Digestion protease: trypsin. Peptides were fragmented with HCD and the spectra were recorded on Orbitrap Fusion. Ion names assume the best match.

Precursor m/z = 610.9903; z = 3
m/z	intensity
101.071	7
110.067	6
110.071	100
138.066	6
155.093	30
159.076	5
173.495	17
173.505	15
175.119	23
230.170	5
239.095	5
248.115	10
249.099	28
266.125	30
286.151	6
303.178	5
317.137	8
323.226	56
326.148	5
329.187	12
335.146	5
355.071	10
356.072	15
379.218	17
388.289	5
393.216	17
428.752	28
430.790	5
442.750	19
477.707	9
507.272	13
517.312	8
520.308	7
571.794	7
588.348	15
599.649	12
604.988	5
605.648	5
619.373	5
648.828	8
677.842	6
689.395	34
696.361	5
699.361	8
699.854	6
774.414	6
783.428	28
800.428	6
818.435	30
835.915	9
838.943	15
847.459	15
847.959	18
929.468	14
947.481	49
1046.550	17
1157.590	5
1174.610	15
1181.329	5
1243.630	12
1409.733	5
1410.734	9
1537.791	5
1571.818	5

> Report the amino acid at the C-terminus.
Arginine, symbol R.

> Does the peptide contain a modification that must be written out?
Yes; a TMTpro tag on the N-terminus.

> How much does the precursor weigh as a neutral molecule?
1829.949 Da, the result of (m/z minus 1.00728) times 3.

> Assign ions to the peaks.
175.119 y1 +R, 303.178 y2 +Q, 517.312 y4 +TL, 588.348 y5 +A, 689.395 y6 +T, 818.435 y7 +E, 947.481 y8 +E, 1046.550 y9 +V, 1174.610 y10 +Q, 329.187 b3²⁺ +[TMTpro]-HQS, 393.216 b4²⁺ +Q, 442.750 b5²⁺ +V, 507.272 b6²⁺ +E, 571.794 b7²⁺ +E, 1243.630 b8 +T, 286.151 y2-NH3, 800.428 y7-H2O, 929.468 y8-H2O, 1157.590 y10-NH3, 648.828 b9-H2O²⁺, 699.361 b10-H2O²⁺, 604.988 precursor-H2O³⁺, 101.071 imm Q, 110.071 imm H

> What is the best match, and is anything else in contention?
[TMTpro]-HQSQVEETATLQR (99%)

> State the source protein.
Cingulin-like protein 1 (Cgnl1, Q6AW69), residues 654 to 666.

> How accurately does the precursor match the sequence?
Calc. m/z 610.9925, error -3.6 ppm.

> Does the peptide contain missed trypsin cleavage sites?
No site was missed.